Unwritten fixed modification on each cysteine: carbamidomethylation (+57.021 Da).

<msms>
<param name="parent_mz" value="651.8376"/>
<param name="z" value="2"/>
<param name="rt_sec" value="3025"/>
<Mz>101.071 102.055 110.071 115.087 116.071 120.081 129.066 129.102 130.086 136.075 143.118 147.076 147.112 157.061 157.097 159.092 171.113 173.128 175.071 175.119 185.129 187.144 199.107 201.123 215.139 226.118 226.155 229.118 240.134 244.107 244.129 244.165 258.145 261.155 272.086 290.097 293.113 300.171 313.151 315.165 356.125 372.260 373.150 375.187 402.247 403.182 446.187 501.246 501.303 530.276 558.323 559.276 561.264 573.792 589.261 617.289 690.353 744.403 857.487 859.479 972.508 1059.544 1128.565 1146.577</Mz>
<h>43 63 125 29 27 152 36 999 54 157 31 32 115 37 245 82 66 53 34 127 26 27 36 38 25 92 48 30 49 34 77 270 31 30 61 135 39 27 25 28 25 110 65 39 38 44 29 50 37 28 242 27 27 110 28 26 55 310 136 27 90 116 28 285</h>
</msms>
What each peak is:
102.055 imm E
129.102 a2
130.086 y1-NH3
147.076 int. SS-CO
147.112 y1
157.061 int. SS-H2O
157.097 b2
159.092 imm W
175.071 int. SS
201.123 int. DL-CO
226.118 b3-H2O
226.155 y2-H2O
229.118 int. DL
240.134 int. EK-H2O
244.107 int. WG
244.129 b3
244.165 y2
258.145 int. EK
272.086 int. SSD-H2O
290.097 int. SSD
300.171 int. LW
313.151 b4-H2O
315.165 int. GEK
372.260 y3
373.150 int. WGE
403.182 int. SSDL
446.187 b5
501.246 int. WGEK
501.303 y4
530.276 y9++
558.323 y5
559.276 b6
573.792 y10++
744.403 y6
857.487 y7
972.508 y8
1059.544 y9
1128.565 y10-H2O
1146.577 y10
Putative peptide: GVSSDLWGEKPK
Chance of being right: 0.99
Theoretical neutral mass: 1301.6616 Da
Error: -0.7 ppm
Matched intensity: 77%
Bonds covered: 10 of 11
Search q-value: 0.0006
Specificity: one end was not made by the enzyme

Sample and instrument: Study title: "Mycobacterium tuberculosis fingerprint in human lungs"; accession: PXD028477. The study's record names Homo sapiens and Mycobacterium tuberculosis H37Rv. The digest was prepared with trypsin. The mass spectrometer used for acquisition was Q Exactive HF-X.